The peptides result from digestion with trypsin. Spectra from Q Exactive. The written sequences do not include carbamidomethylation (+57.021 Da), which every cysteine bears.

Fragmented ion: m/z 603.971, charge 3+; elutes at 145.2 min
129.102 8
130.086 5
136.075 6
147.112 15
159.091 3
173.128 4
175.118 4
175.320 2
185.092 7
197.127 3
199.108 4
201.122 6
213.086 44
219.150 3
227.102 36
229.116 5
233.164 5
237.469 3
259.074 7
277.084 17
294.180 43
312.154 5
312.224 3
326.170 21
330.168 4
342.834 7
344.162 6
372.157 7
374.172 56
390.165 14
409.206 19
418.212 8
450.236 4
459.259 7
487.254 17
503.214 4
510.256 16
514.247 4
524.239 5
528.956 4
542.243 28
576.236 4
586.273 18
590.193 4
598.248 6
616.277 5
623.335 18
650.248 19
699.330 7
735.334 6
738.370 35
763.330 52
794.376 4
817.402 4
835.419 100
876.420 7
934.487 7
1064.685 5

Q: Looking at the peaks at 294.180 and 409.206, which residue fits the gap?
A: The two peaks differ by 115.026; this matches aspartate (D), residue mass 115.027.

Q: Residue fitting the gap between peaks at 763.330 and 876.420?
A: Measured gap 113.090 versus residue mass 113.084: a match to leucine or isoleucine (L/I).

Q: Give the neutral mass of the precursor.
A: The calculation (m/z − 1.00728) × 3 returns 1808.891 Da.

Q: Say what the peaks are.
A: {"y1 +K": 147.112, "y2 +F": 294.180, "y3 +D": 409.206, "y4 +T": 510.256, "y5 +L": 623.335, "y6 +D": 738.370, "y7 +P": 835.419, "y7^2+": 418.212, "y8 +V": 934.487, "b2 +EM[+15.9949]": 277.084, "b3 +I": 390.165, "b6 +PEF": 763.330, "b7 +I": 876.420, "y1-H2O": 129.102, "y1-NH3": 130.086, "y7-H2O": 817.402, "b2-CH4SO": 213.086, "b2-H2O": 259.074, "b3-CH4SO": 326.170, "b3-H2O": 372.157, "b5-H2O": 598.248, "b6-CH4SO": 699.330, "a6": 735.334, "int(VP)": 197.127, "int(PE-CO)": 199.108, "int(DL-CO)": 201.122, "int(PE)": 227.102, "int(DL)": 229.116, "int(VPD)": 312.154, "int(PEF)": 374.172, "int(IPEF)": 487.254, "int(PDLTD)": 542.243}

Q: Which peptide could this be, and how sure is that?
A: EM[+15.9949]IPEFIVPDLTDFK
Confidence: 0.99

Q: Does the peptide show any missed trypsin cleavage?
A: Missed sites: 0.

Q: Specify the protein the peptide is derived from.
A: MRPL41 (MEDL_535, A0A8S3PQF6), residues 85 to 99.